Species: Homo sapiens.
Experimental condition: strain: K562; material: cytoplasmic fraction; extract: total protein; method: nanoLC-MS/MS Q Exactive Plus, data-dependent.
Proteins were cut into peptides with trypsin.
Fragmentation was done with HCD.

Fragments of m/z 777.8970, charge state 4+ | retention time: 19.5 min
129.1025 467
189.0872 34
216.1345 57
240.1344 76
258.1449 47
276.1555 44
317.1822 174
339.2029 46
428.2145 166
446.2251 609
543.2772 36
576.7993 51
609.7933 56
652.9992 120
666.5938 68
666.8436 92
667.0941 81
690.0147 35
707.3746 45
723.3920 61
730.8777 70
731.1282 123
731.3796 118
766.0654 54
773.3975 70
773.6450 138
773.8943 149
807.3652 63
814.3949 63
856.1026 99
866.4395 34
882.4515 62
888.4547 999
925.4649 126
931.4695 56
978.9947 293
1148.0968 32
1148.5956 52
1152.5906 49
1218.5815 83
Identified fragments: 276.1555 [y2 +EK] | 807.3652 [y7] | 1218.5815 [y11] | 609.7933 [y11++] | 866.4395 [y15++] | 978.9947 [y17++ +PQ] | 652.9992 [y17+++] | 1148.0968 [y20++ +PLQ] | 856.1026 [y23+++ +PSS] | 888.4547 [y24+++ +P] | 931.4695 [y25+++ +E] | 730.8777 [y26++++ +K] | 189.0872 [b2 +TS] | 317.1822 [b3 +K] | 446.2251 [b4 +E] | 543.2772 [b5 +P] | 814.3949 [b8 +PSS] | 1152.5906 [b11 +PLQ] | 576.7993 [b11++] | 129.1025 [y1-H2O] | 258.1449 [y2-H2O] | 428.2145 [b4-H2O] | 773.3975 [p-H2O++++] | 773.6450 [p-NH3++++] | 216.1345 [SK internal] | 339.2029 [PLQ internal] | 731.1282 [y26++++ M+1] | 731.3796 [y26++++ M+2] | 773.8943 [p-NH3++++ M+1] | 1148.5956 [y20++ M+1]
Candidates: {"TSKEPPSSPLQPQKEQKPNTVGC[Carbamidomethyl]GKEEK": "probable, 90%"}
Modified residues: carbamidomethylation on C23 | Formula: C131H218N38O47S | Calculated monoisotopic mass: 3107.5557 Da | Error: +1.0 ppm | Source protein: La-related protein 4B (LARP4B, Q92615) | Location: 657-684 | Organism: Homo sapiens | Measured neutral mass: 3107.559 Da | Order not fixed by the main ion series: T1-S2, P6-S8, P9-Q11, P12-Q13, K14-K17, P18-V21, G22-E26, E27-K28